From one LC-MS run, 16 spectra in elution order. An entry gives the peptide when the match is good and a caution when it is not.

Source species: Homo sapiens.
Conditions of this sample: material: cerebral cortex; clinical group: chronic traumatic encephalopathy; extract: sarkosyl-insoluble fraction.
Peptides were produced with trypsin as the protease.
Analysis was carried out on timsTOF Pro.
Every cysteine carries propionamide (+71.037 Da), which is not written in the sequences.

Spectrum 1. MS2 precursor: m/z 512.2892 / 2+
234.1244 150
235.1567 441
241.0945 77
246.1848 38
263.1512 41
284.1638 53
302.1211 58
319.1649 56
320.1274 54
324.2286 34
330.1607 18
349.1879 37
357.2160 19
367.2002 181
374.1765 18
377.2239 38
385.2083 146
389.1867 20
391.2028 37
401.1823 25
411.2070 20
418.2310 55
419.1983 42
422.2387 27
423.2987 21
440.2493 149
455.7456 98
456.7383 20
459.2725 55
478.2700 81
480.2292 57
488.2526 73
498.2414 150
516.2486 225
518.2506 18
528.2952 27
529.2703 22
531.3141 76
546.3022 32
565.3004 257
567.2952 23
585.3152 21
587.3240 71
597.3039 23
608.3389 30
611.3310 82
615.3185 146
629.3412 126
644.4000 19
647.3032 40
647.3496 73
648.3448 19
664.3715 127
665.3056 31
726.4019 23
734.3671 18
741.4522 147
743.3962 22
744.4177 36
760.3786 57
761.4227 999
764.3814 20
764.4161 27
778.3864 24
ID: (+26)-VHPVSTMVK
Match probability: 0.90
Backbone bonds with an ion: 6 of 8
Protein: L-lactate dehydrogenase C chain (LDHC, P07864)
Order not fixed by the main ion series: V1-H2, V8-K9
Annotated peaks: 246.18: y2 | 377.22: y3 | 478.27: y4 | 565.30: y5 | 664.37: y6 | 761.42: y7 | 263.15: b2 | 459.27: b4 | 546.30: b5 | 647.35: b6 | 778.39: b7 | 528.30: b5-H2O | 629.34: b6-H2O | 760.38: b7-H2O | 235.16: a2 | 320.13: int. STM | 385.21: int. PVST | 419.20: int. VSTM | 516.25: int. PVSTM | 615.32: int. PVSTMV

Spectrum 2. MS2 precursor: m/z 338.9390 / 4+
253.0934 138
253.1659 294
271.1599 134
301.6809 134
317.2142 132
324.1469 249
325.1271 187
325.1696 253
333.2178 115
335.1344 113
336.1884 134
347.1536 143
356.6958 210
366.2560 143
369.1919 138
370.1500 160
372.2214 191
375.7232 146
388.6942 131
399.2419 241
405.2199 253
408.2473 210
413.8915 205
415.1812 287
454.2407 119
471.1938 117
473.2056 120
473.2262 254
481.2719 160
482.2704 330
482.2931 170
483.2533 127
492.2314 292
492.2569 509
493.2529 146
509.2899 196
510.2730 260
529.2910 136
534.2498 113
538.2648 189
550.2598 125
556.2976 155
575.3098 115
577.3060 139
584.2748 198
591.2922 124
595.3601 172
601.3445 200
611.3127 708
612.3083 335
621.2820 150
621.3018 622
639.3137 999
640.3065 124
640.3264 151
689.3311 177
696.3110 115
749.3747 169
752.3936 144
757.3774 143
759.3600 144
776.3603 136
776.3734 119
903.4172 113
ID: IREE(-h2o)IEHFGIK
Match probability: 0.50
Competing matches: IRE(-h2o)EIEHFGIK (0.25); IREEIE(-h2o)HFGIK (0.10)
The fragments leave the site open.
Protein: Septin-4 (SEPTIN4, O43236)
Annotated peaks for the first candidate: 317.21: y3 | 601.34: y5 | 413.89: y10 3+ | 399.24: b3 | 510.27: b4 | 752.39: b6 | 356.70: y6-H2O 2+ | 611.31: y10-H2O 2+ | 253.17: b2-NH3 | 492.26: b4-H2O | 538.26: b9-H2O 2+

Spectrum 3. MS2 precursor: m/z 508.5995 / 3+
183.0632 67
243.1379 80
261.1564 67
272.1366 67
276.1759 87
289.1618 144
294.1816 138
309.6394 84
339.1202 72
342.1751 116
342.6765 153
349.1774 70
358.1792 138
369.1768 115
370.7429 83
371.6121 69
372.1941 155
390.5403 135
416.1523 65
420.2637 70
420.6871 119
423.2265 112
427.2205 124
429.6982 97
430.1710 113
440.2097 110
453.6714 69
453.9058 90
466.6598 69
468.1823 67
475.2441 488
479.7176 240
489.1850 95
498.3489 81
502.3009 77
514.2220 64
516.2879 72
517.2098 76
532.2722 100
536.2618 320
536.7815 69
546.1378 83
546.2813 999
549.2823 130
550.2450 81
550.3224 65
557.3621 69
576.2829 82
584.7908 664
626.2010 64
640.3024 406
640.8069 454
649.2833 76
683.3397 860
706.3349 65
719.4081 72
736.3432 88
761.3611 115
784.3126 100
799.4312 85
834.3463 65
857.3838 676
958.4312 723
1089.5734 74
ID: LLEPITCHAWNR
Match probability: 0.99
Backbone bonds with an ion: 8 of 11
Protein: Actin-related protein 2/3 complex subunit 1A (ARPC1A, Q92747)
Order not fixed by the main ion series: L1-E3, N11-R12
Annotated peaks: 289.16: y2 | 475.24: y3 | 546.28: y4 | 683.34: y5 | 342.18: y5 2+ | 857.38: y6 | 958.43: y7 | 479.72: y7 2+ | 536.26: y8 2+ | 584.79: y9 2+ | 272.14: y2-NH3 | 420.69: y6-NH3 2+ | 576.28: y9-NH3 2+ | 640.30: y10-H2O 2+ | 640.81: y10-NH3 2+

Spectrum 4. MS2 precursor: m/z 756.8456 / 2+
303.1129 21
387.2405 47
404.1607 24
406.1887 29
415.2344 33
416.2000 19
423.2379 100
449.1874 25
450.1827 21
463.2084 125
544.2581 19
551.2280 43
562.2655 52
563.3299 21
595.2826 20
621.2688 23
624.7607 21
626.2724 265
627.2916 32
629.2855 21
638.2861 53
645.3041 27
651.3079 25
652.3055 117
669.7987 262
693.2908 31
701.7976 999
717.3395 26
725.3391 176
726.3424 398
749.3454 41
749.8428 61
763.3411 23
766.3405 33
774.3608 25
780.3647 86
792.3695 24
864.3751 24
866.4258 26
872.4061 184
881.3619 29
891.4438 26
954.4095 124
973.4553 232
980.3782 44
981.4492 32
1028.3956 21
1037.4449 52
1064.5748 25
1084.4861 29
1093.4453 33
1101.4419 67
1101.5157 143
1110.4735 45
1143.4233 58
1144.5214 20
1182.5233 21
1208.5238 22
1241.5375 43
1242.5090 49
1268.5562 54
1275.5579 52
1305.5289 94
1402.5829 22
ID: MISAEDCEFIQR
Match probability: 0.75
Competing matches: GLVVDM(ox)DGFEEER selected as M+1 (0.10)
Different peptides fit this precursor.
Annotated peaks for the first candidate: 563.33: y4 | 866.43: y6 | 981.45: y7 | 1110.47: y8 | 1268.56: y10 | 1093.45: y8-NH3 | 626.27: y10-NH3 2+

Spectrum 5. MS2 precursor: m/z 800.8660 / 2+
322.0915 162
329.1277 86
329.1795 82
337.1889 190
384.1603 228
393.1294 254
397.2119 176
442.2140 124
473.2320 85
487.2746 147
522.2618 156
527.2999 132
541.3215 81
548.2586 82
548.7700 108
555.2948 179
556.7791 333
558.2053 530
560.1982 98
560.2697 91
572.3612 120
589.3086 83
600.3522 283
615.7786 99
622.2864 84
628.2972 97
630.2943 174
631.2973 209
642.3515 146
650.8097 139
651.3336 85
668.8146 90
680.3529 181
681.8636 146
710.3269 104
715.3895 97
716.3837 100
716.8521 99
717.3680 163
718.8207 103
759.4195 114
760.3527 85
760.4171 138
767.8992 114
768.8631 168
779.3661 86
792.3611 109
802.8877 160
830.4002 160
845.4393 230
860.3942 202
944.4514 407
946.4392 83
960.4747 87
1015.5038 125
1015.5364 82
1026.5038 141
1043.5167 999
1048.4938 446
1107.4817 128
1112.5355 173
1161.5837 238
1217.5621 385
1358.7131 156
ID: KICALDDNVCM(ox)AF
Match probability: 0.99
Backbone bonds with an ion: 6 of 12
Protein: Proteasome subunit alpha type-7 (PSMA7, O14818)
Order not fixed by the main ion series: K1-A4, M11-F13
Annotated peaks: 384.16: y3 | 558.21: y4 | 487.27: b4 | 600.35: b5 | 830.40: b7 | 944.45: b8 | 1043.52: b9 | 522.26: b9 2+ | 1217.56: b10 | 572.36: a5 | 768.86: precursor-CH4SO 2+

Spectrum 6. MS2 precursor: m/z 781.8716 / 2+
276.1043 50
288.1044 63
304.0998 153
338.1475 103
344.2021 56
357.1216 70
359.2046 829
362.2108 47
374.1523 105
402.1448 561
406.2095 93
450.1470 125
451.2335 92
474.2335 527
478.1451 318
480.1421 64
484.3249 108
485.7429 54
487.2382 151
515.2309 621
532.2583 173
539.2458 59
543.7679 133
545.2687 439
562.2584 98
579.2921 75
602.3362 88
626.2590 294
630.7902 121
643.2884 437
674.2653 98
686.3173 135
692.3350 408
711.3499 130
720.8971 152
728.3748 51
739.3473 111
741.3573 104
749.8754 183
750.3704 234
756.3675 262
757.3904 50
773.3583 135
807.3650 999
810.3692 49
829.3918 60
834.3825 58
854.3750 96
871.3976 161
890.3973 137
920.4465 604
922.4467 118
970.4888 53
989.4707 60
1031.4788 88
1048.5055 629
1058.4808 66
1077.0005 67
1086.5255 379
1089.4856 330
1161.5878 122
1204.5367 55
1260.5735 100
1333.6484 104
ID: (fo)-AMGNLQIDFADPSR
Match probability: 0.80
Annotated peaks: 359.20: y3 | 474.23: y4 | 545.27: y5 | 692.34: y6 | 807.37: y7 | 920.45: y8 | 1048.51: y9 | 1161.59: y10 | 288.10: b3 | 402.14: b4 | 515.23: b5 | 643.29: b6 | 756.37: b7 | 871.40: b8 | 1089.49: b10 | 1204.54: b11 | 1031.48: y9-NH3 | 626.26: b6-NH3 | 739.35: b7-NH3 | 854.38: b8-NH3 | 374.15: a4 | 728.37: a7 | 773.36: precursor-NH3 2+

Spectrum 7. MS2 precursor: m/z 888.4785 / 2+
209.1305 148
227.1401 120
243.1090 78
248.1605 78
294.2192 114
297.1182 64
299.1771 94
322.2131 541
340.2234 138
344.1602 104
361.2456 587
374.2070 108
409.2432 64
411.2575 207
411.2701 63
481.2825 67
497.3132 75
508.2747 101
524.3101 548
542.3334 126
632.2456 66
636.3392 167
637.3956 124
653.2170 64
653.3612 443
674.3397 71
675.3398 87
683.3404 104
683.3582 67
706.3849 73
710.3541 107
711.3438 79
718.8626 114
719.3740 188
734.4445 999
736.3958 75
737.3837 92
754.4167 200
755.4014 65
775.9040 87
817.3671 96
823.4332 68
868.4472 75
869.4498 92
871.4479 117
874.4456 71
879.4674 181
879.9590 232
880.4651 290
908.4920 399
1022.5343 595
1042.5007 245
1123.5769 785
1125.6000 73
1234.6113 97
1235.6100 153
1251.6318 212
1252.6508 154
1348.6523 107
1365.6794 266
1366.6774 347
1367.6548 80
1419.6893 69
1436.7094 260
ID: TDKKYLMIEEYLTK selected as M+1
Match probability: 0.40
Annotated peaks: 248.16: y2 | 361.25: y3 | 524.31: y4 | 653.36: y5 | 636.34: b5 | 880.47: b7 | 1251.63: b10 | 1234.61: b10-NH3 | 879.47: precursor-NH3 2+ | 1235.61: b10-NH3 iso1

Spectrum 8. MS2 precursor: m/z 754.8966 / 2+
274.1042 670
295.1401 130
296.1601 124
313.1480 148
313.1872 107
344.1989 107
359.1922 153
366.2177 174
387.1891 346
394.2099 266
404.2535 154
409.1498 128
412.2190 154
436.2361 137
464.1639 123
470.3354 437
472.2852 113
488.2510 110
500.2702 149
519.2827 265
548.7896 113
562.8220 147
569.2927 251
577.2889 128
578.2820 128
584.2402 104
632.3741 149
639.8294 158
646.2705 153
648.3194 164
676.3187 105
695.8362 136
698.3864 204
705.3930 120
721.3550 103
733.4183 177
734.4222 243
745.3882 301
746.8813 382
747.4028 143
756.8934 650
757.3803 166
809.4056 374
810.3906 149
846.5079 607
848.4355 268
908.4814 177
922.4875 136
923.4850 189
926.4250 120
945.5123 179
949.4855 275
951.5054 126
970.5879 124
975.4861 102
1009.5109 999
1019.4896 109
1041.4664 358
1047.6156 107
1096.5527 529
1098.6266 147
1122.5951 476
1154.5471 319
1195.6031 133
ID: SDALISLQM(ox)VYPR
Match probability: 0.99
Backbone bonds with an ion: 6 of 12
Protein: Nck-associated protein 1 (NCKAP1, Q9Y2A7)
Order not fixed by the main ion series: S1-A3, Q8-M9, V10-R13
Annotated peaks: 809.41: y6 | 922.49: y7 | 1009.51: y8 | 1122.60: y9 | 274.10: b3 | 387.19: b4 | 500.27: b5 | 975.49: b9 | 945.51: y8-CH4SO | 569.29: b6-H2O | 359.19: a4

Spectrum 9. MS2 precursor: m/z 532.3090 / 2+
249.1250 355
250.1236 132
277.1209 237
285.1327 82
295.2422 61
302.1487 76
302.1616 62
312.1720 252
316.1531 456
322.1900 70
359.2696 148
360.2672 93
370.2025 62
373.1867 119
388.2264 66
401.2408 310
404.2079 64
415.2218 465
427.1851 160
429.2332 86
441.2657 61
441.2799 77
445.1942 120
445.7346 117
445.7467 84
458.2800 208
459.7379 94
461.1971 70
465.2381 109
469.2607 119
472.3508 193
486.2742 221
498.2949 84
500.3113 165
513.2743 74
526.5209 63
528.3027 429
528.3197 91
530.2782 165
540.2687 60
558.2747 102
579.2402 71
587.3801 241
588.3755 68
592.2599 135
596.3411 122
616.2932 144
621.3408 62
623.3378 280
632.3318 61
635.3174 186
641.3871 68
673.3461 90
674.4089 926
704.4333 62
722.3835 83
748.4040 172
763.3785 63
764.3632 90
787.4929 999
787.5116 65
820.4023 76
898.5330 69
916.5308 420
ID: FEISDIVIK
Match probability: 0.99
Backbone bonds with an ion: 6 of 8
Protein: Phenylalanine--tRNA ligase beta subunit (FARSB, Q9NSD9)
Order not fixed by the main ion series: V7-K9
Annotated peaks: 359.27: y3 | 472.35: y4 | 587.38: y5 | 674.41: y6 | 787.49: y7 | 916.53: y8 | 277.12: b2 | 592.26: b5 | 898.53: y8-H2O | 249.13: a2 | 316.15: int. ISD | 415.22: int. SDIV | 429.23: int. ISDI | 445.19: int. EISD

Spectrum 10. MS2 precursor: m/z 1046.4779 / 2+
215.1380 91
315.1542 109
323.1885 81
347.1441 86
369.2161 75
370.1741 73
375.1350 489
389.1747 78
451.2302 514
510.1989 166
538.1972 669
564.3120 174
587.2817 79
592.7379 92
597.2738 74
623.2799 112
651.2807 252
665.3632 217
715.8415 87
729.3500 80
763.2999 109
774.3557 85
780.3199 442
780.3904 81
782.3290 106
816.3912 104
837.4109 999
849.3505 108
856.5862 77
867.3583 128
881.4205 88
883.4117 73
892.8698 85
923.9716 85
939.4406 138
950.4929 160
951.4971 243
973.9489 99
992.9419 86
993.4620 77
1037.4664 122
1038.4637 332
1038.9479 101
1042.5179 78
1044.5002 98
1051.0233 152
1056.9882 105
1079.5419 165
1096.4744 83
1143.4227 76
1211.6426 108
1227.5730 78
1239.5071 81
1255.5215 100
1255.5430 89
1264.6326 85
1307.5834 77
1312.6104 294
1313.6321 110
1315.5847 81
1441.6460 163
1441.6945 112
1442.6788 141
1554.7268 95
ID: (fo)-MSQYLESM(ox)QIGDTIEFR
Match probability: 0.85
Backbone bonds with an ion: 11 of 16
Protein: NADH-cytochrome b5 reductase 3 (CYB5R3, P00387)
Order not fixed by the main ion series: M1-Q3, M8-Q9, E15-R17
Annotated peaks: 451.23: y3 | 564.31: y4 | 665.36: y5 | 780.39: y6 | 837.41: y7 | 950.49: y8 | 1312.61: y11 | 1441.65: y12 | 1554.73: y13 | 375.14: b3 | 538.20: b4 | 651.28: b5 | 780.32: b6 | 867.36: b7 | 1255.54: b10 | 763.30: b6-NH3 | 849.35: b7-H2O | 347.14: a3 | 510.20: a4 | 1037.47: precursor-H2O 2+ | 215.14: int. TI

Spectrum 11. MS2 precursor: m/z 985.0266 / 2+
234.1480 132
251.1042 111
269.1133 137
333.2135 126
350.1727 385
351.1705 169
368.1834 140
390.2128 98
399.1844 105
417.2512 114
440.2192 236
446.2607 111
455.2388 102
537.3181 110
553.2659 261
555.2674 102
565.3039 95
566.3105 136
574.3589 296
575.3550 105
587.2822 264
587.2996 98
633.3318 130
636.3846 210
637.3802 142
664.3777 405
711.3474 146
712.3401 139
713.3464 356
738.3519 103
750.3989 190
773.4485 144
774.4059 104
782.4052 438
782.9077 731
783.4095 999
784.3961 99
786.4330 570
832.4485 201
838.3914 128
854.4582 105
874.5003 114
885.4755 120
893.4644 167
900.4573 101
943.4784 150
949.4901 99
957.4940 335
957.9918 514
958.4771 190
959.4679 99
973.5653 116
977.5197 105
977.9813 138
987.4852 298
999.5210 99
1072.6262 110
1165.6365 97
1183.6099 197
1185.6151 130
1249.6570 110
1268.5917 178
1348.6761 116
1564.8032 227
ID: LSLGGHVGFDSLPDQLVSK
Match probability: 0.60
Annotated peaks: 234.15: y2 | 333.21: y3 | 574.36: y5 | 786.43: y7 | 565.30: b6 | 664.38: b7 | 1183.61: b12 | 537.32: a6 | 636.38: a7

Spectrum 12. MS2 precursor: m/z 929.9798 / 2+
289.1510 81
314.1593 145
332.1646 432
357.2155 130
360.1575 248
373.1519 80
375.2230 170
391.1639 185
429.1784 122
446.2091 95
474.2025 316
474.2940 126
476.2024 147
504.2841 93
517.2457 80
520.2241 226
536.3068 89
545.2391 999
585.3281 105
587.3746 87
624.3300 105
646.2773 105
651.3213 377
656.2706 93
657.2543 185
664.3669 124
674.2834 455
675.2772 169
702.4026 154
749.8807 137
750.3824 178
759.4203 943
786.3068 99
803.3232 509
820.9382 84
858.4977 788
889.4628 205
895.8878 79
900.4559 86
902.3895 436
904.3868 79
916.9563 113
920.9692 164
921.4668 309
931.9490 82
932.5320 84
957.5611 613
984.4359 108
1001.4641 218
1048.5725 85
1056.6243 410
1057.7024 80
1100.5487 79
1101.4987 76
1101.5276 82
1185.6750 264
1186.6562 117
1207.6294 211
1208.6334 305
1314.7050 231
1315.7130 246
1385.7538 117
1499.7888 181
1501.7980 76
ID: (fo)-MSINAEEVVVGDLVEVK
Match probability: 0.80
Competing matches: MS(fo)INAEEVVVGDLVEVK (0.05)
The fragments leave the site open.
Protein: Sodium/potassium-transporting ATPase subunit alpha-1 (ATP1A1, P05023)
Annotated peaks for the first candidate: 375.22: y3 | 474.29: y4 | 587.37: y5 | 702.40: y6 | 759.42: y7 | 858.50: y8 | 957.56: y9 | 1056.62: y10 | 1185.68: y11 | 1314.71: y12 | 1385.75: y13 | 1499.79: y14 | 360.16: b3 | 474.20: b4 | 545.24: b5 | 674.28: b6 | 803.32: b7 | 902.39: b8 | 1001.46: b9 | 357.22: y3-H2O | 656.27: b6-H2O | 657.25: b6-NH3 | 786.31: b7-NH3 | 984.44: b9-NH3 | 332.16: a3 | 446.21: a4 | 517.25: a5 | 920.97: precursor-H2O 2+ | 921.47: precursor-NH3 2+ | 1315.71: y12 iso1

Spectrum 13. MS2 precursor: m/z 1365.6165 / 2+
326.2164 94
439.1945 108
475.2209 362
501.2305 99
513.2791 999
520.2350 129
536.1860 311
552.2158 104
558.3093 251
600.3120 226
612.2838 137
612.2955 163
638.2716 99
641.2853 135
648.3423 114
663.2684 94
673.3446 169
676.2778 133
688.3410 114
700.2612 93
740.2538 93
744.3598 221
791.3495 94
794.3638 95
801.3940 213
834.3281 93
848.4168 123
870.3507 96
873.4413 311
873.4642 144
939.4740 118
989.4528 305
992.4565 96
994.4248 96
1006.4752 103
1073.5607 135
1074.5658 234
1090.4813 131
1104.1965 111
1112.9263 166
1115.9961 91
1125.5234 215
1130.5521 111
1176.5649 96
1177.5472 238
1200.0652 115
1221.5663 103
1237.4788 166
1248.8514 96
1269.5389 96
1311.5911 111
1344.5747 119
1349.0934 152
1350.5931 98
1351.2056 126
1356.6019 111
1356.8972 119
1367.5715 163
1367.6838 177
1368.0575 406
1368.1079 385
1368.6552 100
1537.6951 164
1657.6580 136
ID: CDVM(ox)YGIEDTQDTVSLTVDGVVFH
Match probability: 0.50
Annotated peaks: 558.31: y5 | 873.44: y8 | 1073.56: y10 | 536.19: b4 | 1657.66: b14 | 1356.60: precursor-H2O 2+

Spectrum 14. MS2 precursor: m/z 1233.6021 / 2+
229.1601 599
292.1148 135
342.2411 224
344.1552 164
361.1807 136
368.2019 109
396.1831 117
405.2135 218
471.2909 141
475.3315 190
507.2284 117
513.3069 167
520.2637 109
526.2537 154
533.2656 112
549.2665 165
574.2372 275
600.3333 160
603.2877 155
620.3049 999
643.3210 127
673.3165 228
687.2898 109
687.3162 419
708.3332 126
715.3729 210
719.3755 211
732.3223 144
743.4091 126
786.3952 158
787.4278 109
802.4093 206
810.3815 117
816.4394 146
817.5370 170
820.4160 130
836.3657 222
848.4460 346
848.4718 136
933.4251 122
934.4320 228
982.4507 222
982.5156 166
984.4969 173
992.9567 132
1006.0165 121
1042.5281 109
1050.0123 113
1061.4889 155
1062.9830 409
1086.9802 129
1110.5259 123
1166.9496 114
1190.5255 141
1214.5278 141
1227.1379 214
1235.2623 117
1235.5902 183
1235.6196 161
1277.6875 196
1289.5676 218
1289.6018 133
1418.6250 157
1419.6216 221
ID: VEETDIVM(ox)QEVETVSQQYLPL
Match probability: 0.99
Backbone bonds with an ion: 10 of 20
Protein: Cytoplasmic dynein 1 heavy chain 1 (DYNC1H1, Q14204)
Order not fixed by the main ion series: V1-D5, T13-V14, S15-Y18, L19-L21
Annotated peaks: 342.24: y3 | 848.45: y7 | 574.24: b5 | 687.32: b6 | 786.40: b7 | 933.43: b8 | 1061.49: b9 | 1190.53: b10 | 1289.60: b11 | 1418.63: b12 | 1419.62: b12 iso1

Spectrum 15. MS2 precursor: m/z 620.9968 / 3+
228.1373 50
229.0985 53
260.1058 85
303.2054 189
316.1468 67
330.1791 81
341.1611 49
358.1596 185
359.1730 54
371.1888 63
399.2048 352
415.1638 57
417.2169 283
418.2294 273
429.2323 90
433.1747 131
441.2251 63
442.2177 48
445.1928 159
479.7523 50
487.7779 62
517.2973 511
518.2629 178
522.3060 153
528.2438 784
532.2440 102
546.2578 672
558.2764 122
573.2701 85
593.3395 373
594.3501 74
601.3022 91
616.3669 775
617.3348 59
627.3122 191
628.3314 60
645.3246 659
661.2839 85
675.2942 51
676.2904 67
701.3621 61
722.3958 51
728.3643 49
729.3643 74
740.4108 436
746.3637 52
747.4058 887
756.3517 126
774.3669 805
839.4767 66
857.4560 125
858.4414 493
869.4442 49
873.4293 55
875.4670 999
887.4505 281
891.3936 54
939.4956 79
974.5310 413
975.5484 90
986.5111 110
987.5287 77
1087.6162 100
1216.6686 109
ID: IVEVFGTEVLLENGDIN
Match probability: 0.90
Backbone bonds with an ion: 5 of 16
Protein: Dephospho-CoA kinase domain-containing protein (DCAKD, Q8WVC6)
Order not fixed by the main ion series: I1-E8, N13-N17
Annotated peaks: 532.24: y5 | 661.28: y6 | 774.37: y7 | 887.45: y8 | 986.51: y9 | 875.47: b8 | 974.53: b9 | 1087.62: b10 | 228.14: y2-H2O | 756.35: y7-H2O | 869.44: y8-H2O | 857.46: b8-H2O

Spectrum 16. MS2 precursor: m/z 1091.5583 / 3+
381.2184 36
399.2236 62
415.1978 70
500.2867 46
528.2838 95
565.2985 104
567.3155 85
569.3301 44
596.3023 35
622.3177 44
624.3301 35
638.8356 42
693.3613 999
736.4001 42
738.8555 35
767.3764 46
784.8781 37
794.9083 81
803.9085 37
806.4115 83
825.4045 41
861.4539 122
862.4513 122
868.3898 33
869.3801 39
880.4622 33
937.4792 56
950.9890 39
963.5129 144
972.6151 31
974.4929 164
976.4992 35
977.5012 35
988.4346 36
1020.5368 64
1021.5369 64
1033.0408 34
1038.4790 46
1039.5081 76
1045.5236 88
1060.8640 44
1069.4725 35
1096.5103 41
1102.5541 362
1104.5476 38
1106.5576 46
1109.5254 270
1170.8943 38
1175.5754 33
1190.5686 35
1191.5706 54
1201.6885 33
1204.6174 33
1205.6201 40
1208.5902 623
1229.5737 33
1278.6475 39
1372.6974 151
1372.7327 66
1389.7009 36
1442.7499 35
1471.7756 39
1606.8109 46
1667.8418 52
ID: NLNYDTFGLAVPSTLPAGPEIGPSPAPPYGLF
Match probability: 0.90
Backbone bonds with an ion: 10 of 31
Protein: Aldehyde dehydrogenase family 16 member A1 (ALDH16A1, Q8IZ83)
Order not fixed by the main ion series: N1-F7, G8-L9, P12-L15, P16-I21, P23-S24, P25-A26, P28-F32
Annotated peaks: 596.30: y5 | 693.36: y6 | 861.45: y8 | 1045.52: y10 | 1102.55: y11 | 868.39: b7 | 1038.48: b9 | 1109.53: b10 | 1208.59: b11 | 1606.81: b15 | 1190.57: b11-H2O | 1191.57: b11-NH3 | 399.22: int. PSTL | 415.20: int. PPYG | 528.28: int. PPYGL | 565.30: int. PAGPEI | 567.32: int. PSTLPA | 862.45: y8 iso1